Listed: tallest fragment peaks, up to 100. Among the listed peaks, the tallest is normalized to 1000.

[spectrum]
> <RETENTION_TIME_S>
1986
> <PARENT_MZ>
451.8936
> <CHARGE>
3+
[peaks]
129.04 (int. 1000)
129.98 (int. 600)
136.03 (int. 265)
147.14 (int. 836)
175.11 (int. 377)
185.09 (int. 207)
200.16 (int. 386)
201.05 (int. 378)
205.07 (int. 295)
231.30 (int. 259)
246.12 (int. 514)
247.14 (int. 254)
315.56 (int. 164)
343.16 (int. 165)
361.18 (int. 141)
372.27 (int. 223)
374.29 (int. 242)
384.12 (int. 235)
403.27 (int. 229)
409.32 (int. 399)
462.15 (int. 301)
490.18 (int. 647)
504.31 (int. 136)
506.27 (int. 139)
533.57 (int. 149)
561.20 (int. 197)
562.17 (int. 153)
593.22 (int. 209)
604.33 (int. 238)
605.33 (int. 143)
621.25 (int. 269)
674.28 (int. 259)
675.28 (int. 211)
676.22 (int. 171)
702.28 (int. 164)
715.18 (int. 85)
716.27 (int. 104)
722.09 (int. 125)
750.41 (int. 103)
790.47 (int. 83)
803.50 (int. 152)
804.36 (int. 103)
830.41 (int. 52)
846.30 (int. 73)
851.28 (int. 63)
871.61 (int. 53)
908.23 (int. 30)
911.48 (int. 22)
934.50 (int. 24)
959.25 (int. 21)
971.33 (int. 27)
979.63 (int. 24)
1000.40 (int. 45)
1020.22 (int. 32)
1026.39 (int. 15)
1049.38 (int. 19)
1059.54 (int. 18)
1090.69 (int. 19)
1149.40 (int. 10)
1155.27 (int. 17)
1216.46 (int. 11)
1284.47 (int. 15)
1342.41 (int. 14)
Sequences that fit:
* RWFMETEGAVK - 0.99
Molecular formula: C61H92N16O17S | Calculated mass: 1352.6547 Da | Precursor error: +3.1 ppm | Intensity explained: 39% | Bonds covered: 8 of 10 | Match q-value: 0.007 | Species: Xenopus laevis | Residues the ladder does not order: R1-W2, G8-A9
Labelled peaks:
129.04,y1-H2O or a1
147.14,y1
490.18,b3
246.12,y2
462.15,a3
621.25,b4
374.29,y4
604.33,y6 or b10++
343.16,b2
506.27,y9++
750.41,b5
846.30,y8-H2O
851.28,b6

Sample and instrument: The origin of the sample is Xenopus laevis. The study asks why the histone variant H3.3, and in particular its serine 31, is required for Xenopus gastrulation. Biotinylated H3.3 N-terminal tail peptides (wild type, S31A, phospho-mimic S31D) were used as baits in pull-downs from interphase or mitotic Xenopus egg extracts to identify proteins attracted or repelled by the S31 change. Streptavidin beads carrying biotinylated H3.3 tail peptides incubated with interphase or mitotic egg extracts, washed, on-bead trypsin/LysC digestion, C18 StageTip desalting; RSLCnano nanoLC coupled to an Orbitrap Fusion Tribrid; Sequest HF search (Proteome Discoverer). Sample conditions: material: egg extract; extract: biotinylated H3.3 N-terminal tail peptide pull-down, streptavidin beads. Digestion of the proteins employed trypsin. Method used for fragmentation: HCD. Fragment masses are of low resolution, good to about 0.5 m/z.